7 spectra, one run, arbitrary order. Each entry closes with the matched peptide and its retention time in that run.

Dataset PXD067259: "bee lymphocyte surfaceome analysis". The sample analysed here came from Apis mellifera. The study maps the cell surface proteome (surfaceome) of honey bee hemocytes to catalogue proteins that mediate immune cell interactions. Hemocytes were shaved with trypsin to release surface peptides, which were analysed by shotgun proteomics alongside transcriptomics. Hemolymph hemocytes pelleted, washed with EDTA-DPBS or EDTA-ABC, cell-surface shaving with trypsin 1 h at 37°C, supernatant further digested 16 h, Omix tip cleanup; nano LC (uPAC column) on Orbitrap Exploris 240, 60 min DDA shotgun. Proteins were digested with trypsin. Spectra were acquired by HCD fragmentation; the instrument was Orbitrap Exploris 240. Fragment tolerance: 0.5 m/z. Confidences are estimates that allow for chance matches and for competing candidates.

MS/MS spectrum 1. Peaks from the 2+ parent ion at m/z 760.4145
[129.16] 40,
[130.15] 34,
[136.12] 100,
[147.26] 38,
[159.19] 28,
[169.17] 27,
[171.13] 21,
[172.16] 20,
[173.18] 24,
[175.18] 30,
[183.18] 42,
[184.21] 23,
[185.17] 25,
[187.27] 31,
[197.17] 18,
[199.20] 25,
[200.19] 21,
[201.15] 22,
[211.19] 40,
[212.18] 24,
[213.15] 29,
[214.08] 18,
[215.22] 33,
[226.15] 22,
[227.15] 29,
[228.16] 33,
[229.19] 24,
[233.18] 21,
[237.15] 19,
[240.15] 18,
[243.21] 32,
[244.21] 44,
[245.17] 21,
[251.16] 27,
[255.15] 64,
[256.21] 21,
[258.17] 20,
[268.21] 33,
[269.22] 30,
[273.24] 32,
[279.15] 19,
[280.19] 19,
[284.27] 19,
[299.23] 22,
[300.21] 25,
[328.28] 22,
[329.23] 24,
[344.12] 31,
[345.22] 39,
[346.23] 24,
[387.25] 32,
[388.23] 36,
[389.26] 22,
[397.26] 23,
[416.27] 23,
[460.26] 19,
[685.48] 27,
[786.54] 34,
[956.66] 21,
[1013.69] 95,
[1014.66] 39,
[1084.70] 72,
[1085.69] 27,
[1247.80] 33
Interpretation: NGTYAGGLTGGIIGLR
ID confidence: very high, 99%
Other contenders: none
Labelled peaks:
[129.16] 40 "n/a",
[130.15] 34 "n/a",
[136.12] 100 "imm(Y)",
[147.26] 38 "n/a",
[159.19] 28 "n/a",
[169.17] 27 "n/a",
[171.13] 21 "n/a",
[172.16] 20 "b2+",
[173.18] 24 "n/a",
[175.18] 30 "y1+",
[183.18] 42 "n/a",
[184.21] 23 "n/a",
[185.17] 25 "n/a",
[187.27] 31 "n/a",
[197.17] 18 "n/a",
[199.20] 25 "n/a",
[200.19] 21 "n/a",
[201.15] 22 "n/a",
[211.19] 40 "n/a",
[212.18] 24 "n/a",
[213.15] 29 "n/a",
[214.08] 18 "n/a",
[215.22] 33 "n/a",
[226.15] 22 "n/a",
[227.15] 29 "n/a",
[228.16] 33 "n/a",
[229.19] 24 "n/a",
[233.18] 21 "n/a",
[237.15] 19 "n/a",
[240.15] 18 "n/a",
[243.21] 32 "n/a",
[244.21] 44 "n/a",
[245.17] 21 "n/a",
[251.16] 27 "n/a",
[255.15] 64 "b3-H2O+",
[256.21] 21 "n/a",
[258.17] 20 "n/a",
[268.21] 33 "n/a",
[269.22] 30 "n/a",
[273.24] 32 "b3+",
[279.15] 19 "n/a",
[280.19] 19 "n/a",
[284.27] 19 "n/a",
[299.23] 22 "n/a",
[300.21] 25 "n/a",
[328.28] 22 "y3-NH3+",
[329.23] 24 "n/a",
[344.12] 31 "n/a",
[345.22] 39 "y3+",
[346.23] 24 "n/a",
[387.25] 32 "n/a",
[388.23] 36 "n/a",
[389.26] 22 "n/a",
[397.26] 23 "n/a",
[416.27] 23 "n/a",
[460.26] 19 "n/a",
[685.48] 27 "y7+",
[786.54] 34 "y8+",
[956.66] 21 "y10+",
[1013.69] 95 "y11+",
[1014.66] 39 "y11+ M+1",
[1084.70] 72 "y12+",
[1085.69] 27 "y12+ M+1",
[1247.80] 33 "y13+"
Recorded at 38.9 min

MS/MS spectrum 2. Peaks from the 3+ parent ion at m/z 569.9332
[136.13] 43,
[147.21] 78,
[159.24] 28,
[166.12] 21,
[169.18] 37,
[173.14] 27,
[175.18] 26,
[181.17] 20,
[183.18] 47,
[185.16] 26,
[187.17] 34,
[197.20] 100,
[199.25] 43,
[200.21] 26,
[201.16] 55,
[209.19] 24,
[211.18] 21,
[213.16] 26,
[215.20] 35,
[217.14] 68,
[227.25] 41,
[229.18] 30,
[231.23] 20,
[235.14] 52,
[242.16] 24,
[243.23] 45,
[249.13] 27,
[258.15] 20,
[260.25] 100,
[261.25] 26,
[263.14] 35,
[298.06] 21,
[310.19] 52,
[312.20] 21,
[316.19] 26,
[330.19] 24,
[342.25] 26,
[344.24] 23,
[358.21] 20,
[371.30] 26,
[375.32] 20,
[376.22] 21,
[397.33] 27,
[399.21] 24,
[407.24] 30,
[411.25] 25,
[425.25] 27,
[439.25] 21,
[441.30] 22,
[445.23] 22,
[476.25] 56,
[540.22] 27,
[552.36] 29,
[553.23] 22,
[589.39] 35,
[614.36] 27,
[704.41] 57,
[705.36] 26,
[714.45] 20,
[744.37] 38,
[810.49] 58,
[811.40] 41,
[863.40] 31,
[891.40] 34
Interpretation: FDDGHDGFLDLSELK
ID confidence: very high, 99%
Other contenders: none
Labelled peaks:
[136.13] 43 "n/a",
[147.21] 78 "y1+",
[159.24] 28 "n/a",
[166.12] 21 "n/a",
[169.18] 37 "n/a",
[173.14] 27 "n/a",
[175.18] 26 "n/a",
[181.17] 20 "n/a",
[183.18] 47 "n/a",
[185.16] 26 "n/a",
[187.17] 34 "n/a",
[197.20] 100 "n/a",
[199.25] 43 "n/a",
[200.21] 26 "n/a",
[201.16] 55 "n/a",
[209.19] 24 "n/a",
[211.18] 21 "n/a",
[213.16] 26 "n/a",
[215.20] 35 "n/a",
[217.14] 68 "n/a",
[227.25] 41 "n/a",
[229.18] 30 "n/a",
[231.23] 20 "n/a",
[235.14] 52 "a2+",
[242.16] 24 "n/a",
[243.23] 45 "n/a",
[249.13] 27 "n/a",
[258.15] 20 "n/a",
[260.25] 100 "y2+",
[261.25] 26 "n/a",
[263.14] 35 "b2+",
[298.06] 21 "n/a",
[310.19] 52 "n/a",
[312.20] 21 "n/a",
[316.19] 26 "n/a",
[330.19] 24 "n/a",
[342.25] 26 "n/a",
[344.24] 23 "b6++",
[358.21] 20 "n/a",
[371.30] 26 "y3-H2O+",
[375.32] 20 "n/a",
[376.22] 21 "n/a",
[397.33] 27 "n/a",
[399.21] 24 "n/a",
[407.24] 30 "a4+",
[411.25] 25 "n/a",
[425.25] 27 "n/a",
[439.25] 21 "n/a",
[441.30] 22 "n/a",
[445.23] 22 "n/a",
[476.25] 56 "y4+",
[540.22] 27 "n/a",
[552.36] 29 "n/a",
[553.23] 22 "n/a",
[589.39] 35 "y5+",
[614.36] 27 "n/a",
[704.41] 57 "y6+",
[705.36] 26 "y6+ M+1",
[714.45] 20 "n/a",
[744.37] 38 "b7+",
[810.49] 58 "n/a",
[811.40] 41 "n/a",
[863.40] 31 "n/a",
[891.40] 34 "b8+"
Recorded at 42.7 min

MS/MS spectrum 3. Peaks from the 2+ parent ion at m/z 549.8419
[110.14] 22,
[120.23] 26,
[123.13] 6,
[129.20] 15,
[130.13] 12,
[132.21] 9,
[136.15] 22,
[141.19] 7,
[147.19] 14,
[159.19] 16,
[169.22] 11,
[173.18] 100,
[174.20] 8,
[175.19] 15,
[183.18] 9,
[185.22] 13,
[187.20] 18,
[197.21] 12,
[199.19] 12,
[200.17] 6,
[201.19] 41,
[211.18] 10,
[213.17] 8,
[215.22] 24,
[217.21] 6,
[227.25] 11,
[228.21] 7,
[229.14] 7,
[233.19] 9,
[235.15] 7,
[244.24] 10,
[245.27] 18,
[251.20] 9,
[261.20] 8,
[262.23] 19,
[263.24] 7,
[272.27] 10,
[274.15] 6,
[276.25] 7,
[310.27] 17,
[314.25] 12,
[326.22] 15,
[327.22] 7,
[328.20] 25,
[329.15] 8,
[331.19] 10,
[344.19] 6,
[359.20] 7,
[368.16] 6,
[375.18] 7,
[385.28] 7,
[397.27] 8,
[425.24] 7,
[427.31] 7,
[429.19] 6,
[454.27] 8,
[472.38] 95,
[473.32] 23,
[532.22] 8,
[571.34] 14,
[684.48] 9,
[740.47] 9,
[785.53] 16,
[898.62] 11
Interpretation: SILTIVPLDK
ID confidence: very high, 99%
Other contenders: none
Labelled peaks:
[110.14] 22 "n/a",
[120.23] 26 "n/a",
[123.13] 6 "n/a",
[129.20] 15 "y1-H2O+",
[130.13] 12 "n/a",
[132.21] 9 "n/a",
[136.15] 22 "n/a",
[141.19] 7 "n/a",
[147.19] 14 "y1+",
[159.19] 16 "n/a",
[169.22] 11 "n/a",
[173.18] 100 "a2+",
[174.20] 8 "n/a",
[175.19] 15 "n/a",
[183.18] 9 "b2-H2O+",
[185.22] 13 "n/a",
[187.20] 18 "n/a",
[197.21] 12 "n/a",
[199.19] 12 "n/a",
[200.17] 6 "n/a",
[201.19] 41 "b2+",
[211.18] 10 "n/a",
[213.17] 8 "n/a",
[215.22] 24 "n/a",
[217.21] 6 "n/a",
[227.25] 11 "n/a",
[228.21] 7 "n/a",
[229.14] 7 "n/a",
[233.19] 9 "n/a",
[235.15] 7 "n/a",
[244.24] 10 "n/a",
[245.27] 18 "n/a",
[251.20] 9 "n/a",
[261.20] 8 "n/a",
[262.23] 19 "y2+",
[263.24] 7 "n/a",
[272.27] 10 "n/a",
[274.15] 6 "n/a",
[276.25] 7 "n/a",
[310.27] 17 "n/a",
[314.25] 12 "b3+",
[326.22] 15 "n/a",
[327.22] 7 "n/a",
[328.20] 25 "n/a",
[329.15] 8 "n/a",
[331.19] 10 "n/a",
[344.19] 6 "n/a",
[359.20] 7 "n/a",
[368.16] 6 "n/a",
[375.18] 7 "y3+",
[385.28] 7 "n/a",
[397.27] 8 "b4-H2O+",
[425.24] 7 "n/a",
[427.31] 7 "n/a",
[429.19] 6 "n/a",
[454.27] 8 "y4-H2O+",
[472.38] 95 "y4+",
[473.32] 23 "y4+ M+1",
[532.22] 8 "n/a",
[571.34] 14 "y5+",
[684.48] 9 "y6+",
[740.47] 9 "n/a",
[785.53] 16 "y7+",
[898.62] 11 "y8+"
Recorded at 41.4 min

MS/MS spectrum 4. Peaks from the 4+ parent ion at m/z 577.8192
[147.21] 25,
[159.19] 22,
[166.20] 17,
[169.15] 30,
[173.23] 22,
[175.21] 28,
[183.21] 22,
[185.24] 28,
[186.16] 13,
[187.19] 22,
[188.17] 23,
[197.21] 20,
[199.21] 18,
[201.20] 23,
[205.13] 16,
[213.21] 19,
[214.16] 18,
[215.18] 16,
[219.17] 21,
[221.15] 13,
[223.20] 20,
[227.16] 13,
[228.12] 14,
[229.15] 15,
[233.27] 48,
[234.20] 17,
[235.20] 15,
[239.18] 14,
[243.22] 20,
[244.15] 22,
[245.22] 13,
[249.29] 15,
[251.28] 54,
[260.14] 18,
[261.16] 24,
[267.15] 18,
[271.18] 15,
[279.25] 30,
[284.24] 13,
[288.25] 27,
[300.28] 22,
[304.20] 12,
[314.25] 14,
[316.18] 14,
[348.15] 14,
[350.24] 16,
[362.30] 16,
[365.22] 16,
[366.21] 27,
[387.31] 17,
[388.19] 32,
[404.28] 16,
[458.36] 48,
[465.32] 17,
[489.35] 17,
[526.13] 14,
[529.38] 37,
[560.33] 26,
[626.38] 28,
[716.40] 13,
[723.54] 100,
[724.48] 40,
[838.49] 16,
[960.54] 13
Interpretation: LHHTINYELVHLDPPAAVLR
ID confidence: very high, 99%
Other contenders: none
Labelled peaks:
[147.21] 25 "n/a",
[159.19] 22 "n/a",
[166.20] 17 "n/a",
[169.15] 30 "n/a",
[173.23] 22 "n/a",
[175.21] 28 "y1+",
[183.21] 22 "n/a",
[185.24] 28 "n/a",
[186.16] 13 "n/a",
[187.19] 22 "n/a",
[188.17] 23 "n/a",
[197.21] 20 "n/a",
[199.21] 18 "n/a",
[201.20] 23 "n/a",
[205.13] 16 "n/a",
[213.21] 19 "n/a",
[214.16] 18 "n/a",
[215.18] 16 "n/a",
[219.17] 21 "n/a",
[221.15] 13 "n/a",
[223.20] 20 "a2+",
[227.16] 13 "n/a",
[228.12] 14 "n/a",
[229.15] 15 "n/a",
[233.27] 48 "b2-H2O+",
[234.20] 17 "n/a",
[235.20] 15 "n/a",
[239.18] 14 "n/a",
[243.22] 20 "n/a",
[244.15] 22 "n/a",
[245.22] 13 "n/a",
[249.29] 15 "n/a",
[251.28] 54 "b2+",
[260.14] 18 "n/a",
[261.16] 24 "n/a",
[267.15] 18 "n/a",
[271.18] 15 "y2-NH3+",
[279.25] 30 "n/a",
[284.24] 13 "n/a",
[288.25] 27 "y2+",
[300.28] 22 "n/a",
[304.20] 12 "n/a",
[314.25] 14 "n/a",
[316.18] 14 "n/a",
[348.15] 14 "n/a",
[350.24] 16 "n/a",
[362.30] 16 "y7++",
[365.22] 16 "n/a",
[366.21] 27 "n/a",
[387.31] 17 "y3+",
[388.19] 32 "b3+",
[404.28] 16 "n/a",
[458.36] 48 "y4+",
[465.32] 17 "n/a",
[489.35] 17 "b4+",
[526.13] 14 "n/a",
[529.38] 37 "y5+",
[560.33] 26 "n/a",
[626.38] 28 "y6+",
[716.40] 13 "b6+",
[723.54] 100 "y7+",
[724.48] 40 "y7+ M+1",
[838.49] 16 "y8+",
[960.54] 13 "n/a"
Recorded at 40.9 min

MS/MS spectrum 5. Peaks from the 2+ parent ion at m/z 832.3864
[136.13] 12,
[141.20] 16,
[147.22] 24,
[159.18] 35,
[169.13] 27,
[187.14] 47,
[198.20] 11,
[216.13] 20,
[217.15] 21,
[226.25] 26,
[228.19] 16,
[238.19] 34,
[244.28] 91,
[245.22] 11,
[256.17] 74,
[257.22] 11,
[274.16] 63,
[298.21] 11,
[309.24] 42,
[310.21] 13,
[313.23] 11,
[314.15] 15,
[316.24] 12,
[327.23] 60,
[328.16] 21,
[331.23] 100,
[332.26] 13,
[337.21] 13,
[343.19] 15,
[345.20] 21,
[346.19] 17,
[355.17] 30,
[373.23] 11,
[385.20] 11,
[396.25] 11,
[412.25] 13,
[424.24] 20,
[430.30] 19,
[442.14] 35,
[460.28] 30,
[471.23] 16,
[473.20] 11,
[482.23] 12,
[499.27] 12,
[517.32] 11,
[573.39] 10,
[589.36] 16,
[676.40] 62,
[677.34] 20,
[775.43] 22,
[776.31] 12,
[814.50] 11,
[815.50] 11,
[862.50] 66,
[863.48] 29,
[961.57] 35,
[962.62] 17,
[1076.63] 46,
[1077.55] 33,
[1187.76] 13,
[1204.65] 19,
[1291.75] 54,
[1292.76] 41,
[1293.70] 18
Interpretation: EGSVSQDVSVSEESPK
ID confidence: very high, 99%
Other contenders: none
Labelled peaks:
[136.13] 12 "n/a",
[141.20] 16 "n/a",
[147.22] 24 "y1+",
[159.18] 35 "a2+",
[169.13] 27 "b2-H2O+",
[187.14] 47 "b2+",
[198.20] 11 "n/a",
[216.13] 20 "n/a",
[217.15] 21 "n/a",
[226.25] 26 "y2-H2O+",
[228.19] 16 "n/a",
[238.19] 34 "n/a",
[244.28] 91 "y2+",
[245.22] 11 "n/a",
[256.17] 74 "b3-H2O+",
[257.22] 11 "n/a",
[274.16] 63 "b3+",
[298.21] 11 "n/a",
[309.24] 42 "n/a",
[310.21] 13 "n/a",
[313.23] 11 "y3-H2O+",
[314.15] 15 "n/a",
[316.24] 12 "n/a",
[327.23] 60 "n/a",
[328.16] 21 "n/a",
[331.23] 100 "y3+",
[332.26] 13 "n/a",
[337.21] 13 "n/a",
[343.19] 15 "n/a",
[345.20] 21 "a4+",
[346.19] 17 "n/a",
[355.17] 30 "b4-H2O+",
[373.23] 11 "b4+",
[385.20] 11 "n/a",
[396.25] 11 "n/a",
[412.25] 13 "n/a",
[424.24] 20 "n/a",
[430.30] 19 "n/a",
[442.14] 35 "n/a",
[460.28] 30 "y4+ or b5+",
[471.23] 16 "n/a",
[473.20] 11 "n/a",
[482.23] 12 "n/a",
[499.27] 12 "n/a",
[517.32] 11 "n/a",
[573.39] 10 "n/a",
[589.36] 16 "y5+",
[676.40] 62 "y6+",
[677.34] 20 "y6+ M+1",
[775.43] 22 "y7+",
[776.31] 12 "y7+ M+1",
[814.50] 11 "n/a",
[815.50] 11 "n/a",
[862.50] 66 "y8+",
[863.48] 29 "y8+ M+1",
[961.57] 35 "y9+",
[962.62] 17 "y9+ M+1",
[1076.63] 46 "y10+",
[1077.55] 33 "y10+ M+1",
[1187.76] 13 "n/a",
[1204.65] 19 "y11+ or b12+",
[1291.75] 54 "y12+",
[1292.76] 41 "y12+ M+1",
[1293.70] 18 "n/a"
Recorded at 13.0 min

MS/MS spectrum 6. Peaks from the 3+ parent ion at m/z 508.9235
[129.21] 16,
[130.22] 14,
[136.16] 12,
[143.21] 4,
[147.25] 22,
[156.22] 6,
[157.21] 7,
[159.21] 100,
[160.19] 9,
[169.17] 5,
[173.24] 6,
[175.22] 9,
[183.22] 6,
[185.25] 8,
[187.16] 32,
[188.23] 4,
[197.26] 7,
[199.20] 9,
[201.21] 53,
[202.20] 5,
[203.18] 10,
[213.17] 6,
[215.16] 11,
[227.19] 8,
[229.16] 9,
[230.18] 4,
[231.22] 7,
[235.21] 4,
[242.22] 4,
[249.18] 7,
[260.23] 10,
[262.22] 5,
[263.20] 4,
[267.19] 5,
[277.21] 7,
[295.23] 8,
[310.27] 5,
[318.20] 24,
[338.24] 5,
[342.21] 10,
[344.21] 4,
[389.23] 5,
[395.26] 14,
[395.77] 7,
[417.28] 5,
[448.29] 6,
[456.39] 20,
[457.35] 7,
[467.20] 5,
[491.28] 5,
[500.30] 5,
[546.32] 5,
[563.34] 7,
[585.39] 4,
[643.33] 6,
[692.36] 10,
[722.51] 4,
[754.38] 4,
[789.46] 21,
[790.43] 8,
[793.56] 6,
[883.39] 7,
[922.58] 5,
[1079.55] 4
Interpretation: SVSDDVEAHEPVIK
ID confidence: very high, 99%
Other contenders: none
Labelled peaks:
[129.21] 16 "y1-H2O+",
[130.22] 14 "n/a",
[136.16] 12 "n/a",
[143.21] 4 "n/a",
[147.25] 22 "y1+",
[156.22] 6 "n/a",
[157.21] 7 "n/a",
[159.21] 100 "a2+",
[160.19] 9 "n/a",
[169.17] 5 "b2-H2O+",
[173.24] 6 "n/a",
[175.22] 9 "n/a",
[183.22] 6 "n/a",
[185.25] 8 "n/a",
[187.16] 32 "b2+",
[188.23] 4 "n/a",
[197.26] 7 "n/a",
[199.20] 9 "n/a",
[201.21] 53 "n/a",
[202.20] 5 "n/a",
[203.18] 10 "n/a",
[213.17] 6 "n/a",
[215.16] 11 "n/a",
[227.19] 8 "n/a",
[229.16] 9 "n/a",
[230.18] 4 "n/a",
[231.22] 7 "n/a",
[235.21] 4 "n/a",
[242.22] 4 "y2-H2O+",
[249.18] 7 "n/a",
[260.23] 10 "y2+",
[262.22] 5 "n/a",
[263.20] 4 "n/a",
[267.19] 5 "n/a",
[277.21] 7 "n/a",
[295.23] 8 "n/a",
[310.27] 5 "n/a",
[318.20] 24 "n/a",
[338.24] 5 "n/a",
[342.21] 10 "y3-NH3+",
[344.21] 4 "n/a",
[389.23] 5 "b4+",
[395.26] 14 "n/a",
[395.77] 7 "n/a",
[417.28] 5 "n/a",
[448.29] 6 "n/a",
[456.39] 20 "y4+",
[457.35] 7 "y4+ M+1",
[467.20] 5 "n/a",
[491.28] 5 "n/a",
[500.30] 5 "n/a",
[546.32] 5 "n/a",
[563.34] 7 "n/a",
[585.39] 4 "n/a",
[643.33] 6 "n/a",
[692.36] 10 "n/a",
[722.51] 4 "y6+",
[754.38] 4 "n/a",
[789.46] 21 "n/a",
[790.43] 8 "n/a",
[793.56] 6 "y7+",
[883.39] 7 "n/a",
[922.58] 5 "y8+",
[1079.55] 4 "n/a"
Recorded at 19.7 min

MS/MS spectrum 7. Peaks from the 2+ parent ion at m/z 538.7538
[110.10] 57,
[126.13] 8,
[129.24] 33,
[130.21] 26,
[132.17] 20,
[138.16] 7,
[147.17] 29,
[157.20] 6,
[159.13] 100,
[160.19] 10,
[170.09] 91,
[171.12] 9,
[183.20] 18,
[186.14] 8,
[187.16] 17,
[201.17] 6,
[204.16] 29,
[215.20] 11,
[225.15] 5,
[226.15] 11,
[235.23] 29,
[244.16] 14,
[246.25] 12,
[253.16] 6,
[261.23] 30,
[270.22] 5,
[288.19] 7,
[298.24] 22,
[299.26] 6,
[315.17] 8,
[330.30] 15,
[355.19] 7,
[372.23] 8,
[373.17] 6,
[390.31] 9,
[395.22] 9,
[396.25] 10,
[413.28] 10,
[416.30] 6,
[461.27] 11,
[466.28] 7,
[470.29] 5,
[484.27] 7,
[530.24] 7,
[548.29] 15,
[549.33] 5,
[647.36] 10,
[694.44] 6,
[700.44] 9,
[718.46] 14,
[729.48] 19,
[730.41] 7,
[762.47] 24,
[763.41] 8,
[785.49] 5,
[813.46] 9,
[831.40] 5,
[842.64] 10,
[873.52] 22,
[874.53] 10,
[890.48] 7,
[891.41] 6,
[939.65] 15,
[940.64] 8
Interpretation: WQDVSAENK
ID confidence: very high, 99%
Other contenders: none
Labelled peaks:
[110.10] 57 "n/a",
[126.13] 8 "n/a",
[129.24] 33 "y1-H2O+",
[130.21] 26 "n/a",
[132.17] 20 "n/a",
[138.16] 7 "n/a",
[147.17] 29 "y1+",
[157.20] 6 "n/a",
[159.13] 100 "n/a",
[160.19] 10 "n/a",
[170.09] 91 "n/a",
[171.12] 9 "n/a",
[183.20] 18 "n/a",
[186.14] 8 "n/a",
[187.16] 17 "n/a",
[201.17] 6 "n/a",
[204.16] 29 "n/a",
[215.20] 11 "n/a",
[225.15] 5 "n/a",
[226.15] 11 "n/a",
[235.23] 29 "n/a",
[244.16] 14 "y2-NH3+",
[246.25] 12 "n/a",
[253.16] 6 "n/a",
[261.23] 30 "y2+",
[270.22] 5 "n/a",
[288.19] 7 "n/a",
[298.24] 22 "b2-NH3+",
[299.26] 6 "n/a",
[315.17] 8 "b2+",
[330.30] 15 "n/a",
[355.19] 7 "n/a",
[372.23] 8 "y3-H2O+",
[373.17] 6 "n/a",
[390.31] 9 "y3+",
[395.22] 9 "n/a",
[396.25] 10 "n/a",
[413.28] 10 "b3-NH3+",
[416.30] 6 "n/a",
[461.27] 11 "y4+",
[466.28] 7 "n/a",
[470.29] 5 "n/a",
[484.27] 7 "n/a",
[530.24] 7 "n/a",
[548.29] 15 "y5+",
[549.33] 5 "y5+ M+1",
[647.36] 10 "y6+",
[694.44] 6 "n/a",
[700.44] 9 "n/a",
[718.46] 14 "n/a",
[729.48] 19 "n/a",
[730.41] 7 "n/a",
[762.47] 24 "y7+",
[763.41] 8 "y7+ M+1",
[785.49] 5 "n/a",
[813.46] 9 "n/a",
[831.40] 5 "n/a",
[842.64] 10 "n/a",
[873.52] 22 "n/a",
[874.53] 10 "n/a",
[890.48] 7 "y8+",
[891.41] 6 "n/a",
[939.65] 15 "n/a",
[940.64] 8 "n/a"
Recorded at 9.6 min